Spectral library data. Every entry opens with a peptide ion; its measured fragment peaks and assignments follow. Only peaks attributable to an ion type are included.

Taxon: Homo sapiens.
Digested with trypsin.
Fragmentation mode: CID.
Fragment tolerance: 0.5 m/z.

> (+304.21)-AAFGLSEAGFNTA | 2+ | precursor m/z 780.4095
287.2=4 y3-H2O
305.2=3 y3
509.4=5 y5
580.4=7 y6
594.5=3 b3
736.6=16 a5
764.6=17 b5
765.5=7 b5 13C
771.7=100 precursor-H2O++
796.5=5 y8
980.7=15 b7
981.7=5 b7 13C
1051.7=16 b8
1108.6=5 b9
1255.8=14 b10
1256.8=4 b10 13C
Posterior probability: 0.99

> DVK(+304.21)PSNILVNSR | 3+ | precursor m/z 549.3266
215.2=6 b2
324.4=5 b3++
475.3=5 y4
478.1=19 y10+++
500.5=100 y9++
529.9=35 b7++
543.6=8 precursor-H2O+++
586.5=12 b8++
588.4=23 y5
647.5=44 b3
648.6=10 b3 13C
999.6=11 y9
1058.7=6 b7
Posterior probability: 0.98